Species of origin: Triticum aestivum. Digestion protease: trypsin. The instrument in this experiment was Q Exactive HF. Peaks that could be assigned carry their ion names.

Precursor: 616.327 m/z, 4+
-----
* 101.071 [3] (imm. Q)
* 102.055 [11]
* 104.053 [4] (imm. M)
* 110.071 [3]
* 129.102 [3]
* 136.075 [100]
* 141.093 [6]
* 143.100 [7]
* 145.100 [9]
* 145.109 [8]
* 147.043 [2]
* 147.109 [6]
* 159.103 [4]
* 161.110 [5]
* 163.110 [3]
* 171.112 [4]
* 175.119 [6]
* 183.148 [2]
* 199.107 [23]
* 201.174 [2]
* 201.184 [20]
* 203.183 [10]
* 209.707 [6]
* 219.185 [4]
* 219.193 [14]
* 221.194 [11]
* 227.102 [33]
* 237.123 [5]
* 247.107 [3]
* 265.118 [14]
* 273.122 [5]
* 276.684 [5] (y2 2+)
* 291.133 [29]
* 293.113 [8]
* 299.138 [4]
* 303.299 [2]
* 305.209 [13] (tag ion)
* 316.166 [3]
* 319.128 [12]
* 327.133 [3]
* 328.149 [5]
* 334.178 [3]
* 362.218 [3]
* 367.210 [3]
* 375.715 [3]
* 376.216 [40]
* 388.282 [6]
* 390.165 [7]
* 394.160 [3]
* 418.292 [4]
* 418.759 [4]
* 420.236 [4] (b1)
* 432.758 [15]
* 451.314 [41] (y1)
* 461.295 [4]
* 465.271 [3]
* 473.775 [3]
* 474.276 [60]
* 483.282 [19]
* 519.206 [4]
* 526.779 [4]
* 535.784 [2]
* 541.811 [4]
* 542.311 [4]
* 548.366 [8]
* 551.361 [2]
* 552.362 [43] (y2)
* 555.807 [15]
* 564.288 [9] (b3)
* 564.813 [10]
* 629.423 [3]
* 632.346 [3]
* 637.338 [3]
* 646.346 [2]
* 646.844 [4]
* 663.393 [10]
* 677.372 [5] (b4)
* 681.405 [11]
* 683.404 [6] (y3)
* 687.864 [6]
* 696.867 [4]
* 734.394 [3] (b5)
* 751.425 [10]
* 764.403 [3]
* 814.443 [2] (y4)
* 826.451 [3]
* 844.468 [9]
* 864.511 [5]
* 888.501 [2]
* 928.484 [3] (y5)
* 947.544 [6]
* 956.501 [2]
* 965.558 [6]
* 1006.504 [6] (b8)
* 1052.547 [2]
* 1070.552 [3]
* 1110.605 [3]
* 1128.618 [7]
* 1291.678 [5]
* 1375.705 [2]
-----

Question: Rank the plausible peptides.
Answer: (itraq8)-DSGIGSQGITNSINMMTK(itraq8)
ID confidence: 0.99

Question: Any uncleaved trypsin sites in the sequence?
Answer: No, none.

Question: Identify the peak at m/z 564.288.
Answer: Ion b3 is the peak at m/z 564.288: the first 3 residues (DSG), charge 1+.